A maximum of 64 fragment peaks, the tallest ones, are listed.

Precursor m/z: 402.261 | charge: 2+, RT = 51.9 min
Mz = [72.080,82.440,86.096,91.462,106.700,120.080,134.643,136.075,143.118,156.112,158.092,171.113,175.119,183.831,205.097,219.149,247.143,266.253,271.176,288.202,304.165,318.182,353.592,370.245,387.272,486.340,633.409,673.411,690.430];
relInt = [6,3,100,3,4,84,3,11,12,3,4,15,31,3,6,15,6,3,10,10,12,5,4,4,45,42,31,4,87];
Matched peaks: 175.12 -> y1; 288.20 -> y2; 387.27 -> y3; 486.34 -> y4; 633.41 -> y5; 690.43 -> y6; 171.11 -> b2; 318.18 -> b3; 158.09 -> y1-NH3; 271.18 -> y2-NH3; 370.25 -> y3-NH3; 143.12 -> a2; 205.10 -> internal GF; 219.15 -> internal FV-CO; 247.14 -> internal FV; 304.17 -> internal GFV; 72.08 -> Imm-V; 86.10 -> Imm-L/I; 120.08 -> Imm-F
Sequence: LGFVVLR (prob. 99%)
Mods: none | Theoretical neutral mass: 802.5065 Da | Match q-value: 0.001 | Measured neutral mass: 802.507 Da

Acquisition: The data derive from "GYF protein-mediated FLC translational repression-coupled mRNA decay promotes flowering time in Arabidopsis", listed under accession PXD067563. The biological material was derived from Arabidopsis thaliana. Experimental condition: material: seedlings; time: 1 week old; genotype: gyf-1 complemented with pGYF1-GYF1-GFP; treatment: GFP-Trap pull-down; extract: GFP-Trap immunoprecipitate, on-bead digest. The proteins underwent trypsin digestion. Precursors were fragmented using HCD; instrument: Orbitrap Eclipse.